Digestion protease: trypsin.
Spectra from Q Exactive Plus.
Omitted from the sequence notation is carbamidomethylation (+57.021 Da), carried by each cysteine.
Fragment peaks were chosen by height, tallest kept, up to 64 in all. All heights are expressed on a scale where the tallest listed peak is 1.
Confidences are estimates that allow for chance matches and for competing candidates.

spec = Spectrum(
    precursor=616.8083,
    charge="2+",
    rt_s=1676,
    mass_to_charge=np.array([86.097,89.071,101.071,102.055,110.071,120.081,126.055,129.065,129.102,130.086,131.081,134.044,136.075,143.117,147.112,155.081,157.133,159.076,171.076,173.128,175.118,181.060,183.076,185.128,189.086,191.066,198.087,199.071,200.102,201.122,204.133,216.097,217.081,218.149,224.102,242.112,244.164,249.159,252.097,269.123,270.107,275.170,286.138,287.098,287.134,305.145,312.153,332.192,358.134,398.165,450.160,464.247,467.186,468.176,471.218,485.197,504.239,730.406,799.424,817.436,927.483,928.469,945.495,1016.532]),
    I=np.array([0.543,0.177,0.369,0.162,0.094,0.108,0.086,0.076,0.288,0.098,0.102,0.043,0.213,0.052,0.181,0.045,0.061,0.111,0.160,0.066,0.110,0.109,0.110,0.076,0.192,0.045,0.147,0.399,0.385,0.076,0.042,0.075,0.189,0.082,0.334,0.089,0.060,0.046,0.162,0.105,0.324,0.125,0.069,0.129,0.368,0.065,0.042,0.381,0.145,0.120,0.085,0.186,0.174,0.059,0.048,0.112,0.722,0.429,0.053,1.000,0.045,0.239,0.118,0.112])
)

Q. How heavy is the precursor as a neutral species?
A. It is 1231.602 Da, since (m/z − 1.00728) × 2 gives that value.

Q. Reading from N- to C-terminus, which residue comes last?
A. Arginine, R.

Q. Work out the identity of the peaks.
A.
mz,ion
175.118,y1
200.102,b2
287.134,b3
799.424,y7-H2O
183.076,b2-NH3
269.123,b3-H2O
270.107,b3-NH3
398.165,b4-H2O
485.197,b5-H2O
101.071,a1
86.097,immonium L/I
102.055,immonium E

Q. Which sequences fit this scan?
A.
* QASESGWIAQR [90%]

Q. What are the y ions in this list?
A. y1.